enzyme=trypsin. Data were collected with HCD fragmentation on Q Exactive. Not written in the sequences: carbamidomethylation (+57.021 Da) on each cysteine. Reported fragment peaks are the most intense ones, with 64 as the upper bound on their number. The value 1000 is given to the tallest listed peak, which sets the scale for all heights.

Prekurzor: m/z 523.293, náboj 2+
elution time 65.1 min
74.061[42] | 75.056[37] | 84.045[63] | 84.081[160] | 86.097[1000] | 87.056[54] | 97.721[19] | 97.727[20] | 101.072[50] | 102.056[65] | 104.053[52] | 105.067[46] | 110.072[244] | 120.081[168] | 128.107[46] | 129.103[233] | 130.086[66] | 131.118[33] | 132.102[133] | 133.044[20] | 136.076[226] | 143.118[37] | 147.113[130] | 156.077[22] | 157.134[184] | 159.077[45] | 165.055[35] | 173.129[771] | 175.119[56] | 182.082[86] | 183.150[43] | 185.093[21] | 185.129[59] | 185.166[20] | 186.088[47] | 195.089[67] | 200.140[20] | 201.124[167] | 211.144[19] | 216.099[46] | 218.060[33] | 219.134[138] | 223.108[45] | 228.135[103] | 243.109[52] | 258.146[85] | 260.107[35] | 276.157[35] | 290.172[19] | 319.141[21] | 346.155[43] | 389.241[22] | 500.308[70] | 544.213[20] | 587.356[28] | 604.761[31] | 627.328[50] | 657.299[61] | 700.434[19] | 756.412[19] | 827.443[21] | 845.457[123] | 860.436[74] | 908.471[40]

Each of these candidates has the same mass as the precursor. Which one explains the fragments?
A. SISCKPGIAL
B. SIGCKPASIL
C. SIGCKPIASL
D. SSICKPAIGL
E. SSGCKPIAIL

Answer C: SIGCKPIASL.

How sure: secure, 99%
Annotation:
m/z 84.081: immonium K-NH3
m/z 86.097: immonium L/I
m/z 132.102: y1
m/z 133.044: immonium C(cam)
m/z 157.134: IA-CO internal
m/z 159.077: AS internal
m/z 173.129: a2
m/z 183.150: PI-CO internal
m/z 185.129: IA internal
m/z 201.124: b2
m/z 211.144: PI internal
m/z 218.060: GC internal
m/z 219.134: y2
m/z 258.146: b3
m/z 290.172: y3
m/z 346.155: GCK internal
m/z 500.308: y5
m/z 756.412: b7
m/z 827.443: b8
m/z 845.457: y8